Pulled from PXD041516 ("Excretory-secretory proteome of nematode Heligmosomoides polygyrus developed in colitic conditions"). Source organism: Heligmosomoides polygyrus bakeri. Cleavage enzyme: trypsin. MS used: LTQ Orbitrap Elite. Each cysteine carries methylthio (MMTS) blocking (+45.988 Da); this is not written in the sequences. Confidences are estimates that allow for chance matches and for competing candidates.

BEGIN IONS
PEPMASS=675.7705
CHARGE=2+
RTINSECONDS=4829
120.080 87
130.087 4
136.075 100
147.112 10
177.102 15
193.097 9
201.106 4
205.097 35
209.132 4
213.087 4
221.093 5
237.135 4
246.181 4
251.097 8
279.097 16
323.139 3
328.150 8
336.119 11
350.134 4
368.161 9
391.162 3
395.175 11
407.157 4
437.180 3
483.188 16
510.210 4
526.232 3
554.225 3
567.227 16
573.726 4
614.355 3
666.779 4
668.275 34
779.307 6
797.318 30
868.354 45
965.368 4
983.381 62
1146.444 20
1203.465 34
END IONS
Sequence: FGYDAETGDCVK
Confidence in the match: 99%
Modified residues: only the fixed ones
Chemical formula: C57H83N13O21S2
Theoretical neutral mass: 1349.5268 Da
Backbone bonds with an ion: 11 of 11
Protein match: Kunitz/Bovine pancreatic trypsin inhibitor domain protein (HPBE_LOCUS19742, A0A3P8CDK5)
Residues: 99-110
Precursor neutral mass: 1349.526 Da
Peak labels: 147.11: y1, 246.18: y2, 395.18: y3, 510.21: y4, 567.23: y5, 668.28: y6, 797.32: y7, 868.35: y8, 983.38: y9, 1146.44: y10, 573.73: y10^2, 1203.47: y11, 205.10: b2, 368.16: b3, 483.19: b4, 554.23: b5, 130.09: y1-NH3, 779.31: y7-H2O, 965.37: y9-H2O, 177.10: a2, 526.23: a5, 193.10: GY-CO internal, 221.09: GY internal, 279.10: YD internal, 336.12: GYD internal, 350.13: YDA internal, 407.16: GYDA internal, 120.08: immonium F, 136.08: immonium Y